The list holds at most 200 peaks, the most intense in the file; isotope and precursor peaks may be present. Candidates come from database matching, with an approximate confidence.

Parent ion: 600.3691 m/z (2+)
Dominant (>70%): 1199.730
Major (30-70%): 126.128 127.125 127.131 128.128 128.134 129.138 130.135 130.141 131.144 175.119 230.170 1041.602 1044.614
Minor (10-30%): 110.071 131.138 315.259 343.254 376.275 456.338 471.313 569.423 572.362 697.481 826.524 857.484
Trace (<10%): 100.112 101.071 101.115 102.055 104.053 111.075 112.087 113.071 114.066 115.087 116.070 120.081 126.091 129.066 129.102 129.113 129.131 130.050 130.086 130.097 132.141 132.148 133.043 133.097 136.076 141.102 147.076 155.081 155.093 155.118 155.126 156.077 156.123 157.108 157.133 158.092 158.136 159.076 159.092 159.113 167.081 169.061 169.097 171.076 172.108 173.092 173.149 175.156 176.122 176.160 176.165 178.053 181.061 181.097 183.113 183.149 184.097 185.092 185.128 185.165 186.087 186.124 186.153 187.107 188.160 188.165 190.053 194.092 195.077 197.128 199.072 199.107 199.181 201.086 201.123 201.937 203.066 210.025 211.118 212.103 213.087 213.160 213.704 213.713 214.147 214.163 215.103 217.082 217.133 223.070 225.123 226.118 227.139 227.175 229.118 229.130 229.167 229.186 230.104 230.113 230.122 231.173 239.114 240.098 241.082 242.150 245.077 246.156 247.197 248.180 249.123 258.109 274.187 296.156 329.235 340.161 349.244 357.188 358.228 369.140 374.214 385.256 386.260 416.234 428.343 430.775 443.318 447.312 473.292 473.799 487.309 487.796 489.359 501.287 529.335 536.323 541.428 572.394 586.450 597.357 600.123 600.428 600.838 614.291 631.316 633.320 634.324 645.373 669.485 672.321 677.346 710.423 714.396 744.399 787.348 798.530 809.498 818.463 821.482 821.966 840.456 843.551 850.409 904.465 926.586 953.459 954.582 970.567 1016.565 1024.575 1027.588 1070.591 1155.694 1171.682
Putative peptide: [TMT6plex]-LLLQEQAR, probability 0.99
Chemical formula: C50[13C]4H95N14[15N]O15
Precursor error: -0.0 ppm
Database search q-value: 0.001
Protein match: Pleckstrin homology domain-containing family M member 1 (PLEKHM1, Q9Y4G2)
Order taken from the database: none
Ions assigned: imm(Q) (101.07), imm(E) (102.06), imm(R-NH3) (112.09), reporter ion (126.13), reporter ion (127.13), reporter ion (127.13), reporter ion (128.13), reporter ion (128.13), imm(R) (129.11), reporter ion (129.13), reporter ion (129.14), reporter ion (130.14), reporter ion (130.14), reporter ion (131.14), reporter ion (131.14), reporter ion isotope (132.14), reporter ion isotope (132.15), y1-H2O (157.11), y1-NH3 (158.09), y1 (175.12), y1 isotope (176.12), y2-NH3 (229.13), cleaved tag (230.17), cleaved tag isotope (231.17), y2 (246.16), a1 (315.26), b1 (343.25), y3-NH3 (357.19), y3 (374.21), a2 (428.34), b2 (456.34), a3 (541.43), b3 (569.42), y5-NH3 (614.29), y5 (631.32), a4 (669.49), b4 (697.48), y6 (744.40), a5 (798.53), b5-NH3 (809.50), b5 (826.52), y7-NH3 (840.46), y7 (857.48), a6 (926.59), b6 (954.58), precursor (1199.73)

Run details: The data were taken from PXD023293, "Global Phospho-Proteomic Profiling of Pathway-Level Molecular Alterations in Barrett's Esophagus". The analysed material came from Homo sapiens. Conditions of this sample: material: esophageal biopsy; multiplexed: Barrett's esophagus, paired adjacent normal and non-Barrett's control biopsies. Protease used: trypsin. The instrument in this experiment was Q Exactive HF-X. The peak lists were processed by MaxQuant, which moves fragments of known charge to their 1+ m/z.